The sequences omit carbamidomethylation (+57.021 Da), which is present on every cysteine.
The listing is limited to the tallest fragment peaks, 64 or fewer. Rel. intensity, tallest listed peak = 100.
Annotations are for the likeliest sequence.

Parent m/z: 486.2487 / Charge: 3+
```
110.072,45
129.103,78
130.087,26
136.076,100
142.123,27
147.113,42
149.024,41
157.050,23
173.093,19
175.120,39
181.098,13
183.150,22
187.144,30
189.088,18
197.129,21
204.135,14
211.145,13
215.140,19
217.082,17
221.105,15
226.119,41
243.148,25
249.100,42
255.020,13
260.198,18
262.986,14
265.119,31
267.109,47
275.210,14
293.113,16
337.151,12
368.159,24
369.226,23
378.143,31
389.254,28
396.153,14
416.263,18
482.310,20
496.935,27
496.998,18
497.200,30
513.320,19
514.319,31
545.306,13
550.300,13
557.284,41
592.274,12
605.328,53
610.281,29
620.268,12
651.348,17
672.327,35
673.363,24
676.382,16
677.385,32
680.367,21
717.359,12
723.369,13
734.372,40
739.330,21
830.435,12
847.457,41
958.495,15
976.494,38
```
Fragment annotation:
147.113: y1
275.210: y2
389.254: y3
605.328: y5
734.372: y6
847.457: y7
976.494: y8
557.284: y9++
672.327: y11++
215.140: b2
610.281: b5
723.369: b6
129.103: y1-H2O
130.087: y1-NH3
830.435: y7-NH3
958.495: y8-H2O
197.129: b2-H2O
592.274: b5-H2O
187.144: a2
368.159: int. TEH
378.143: int. EHE-H2O
396.153: int. EHE
497.200: int. TEHE
110.072: imm. H
Rank 1: LTEHELESENKK
Match probability: 99%
Formula: C61H101N17O24
Protein match: Kelch-like protein 6 (KLHL6, Q8WZ60)
Residues: 355-366
Protein's organism: Homo sapiens
Neutral mass: 1455.724 Da

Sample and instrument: Sample origin: Homo sapiens. Dissociation method: HCD.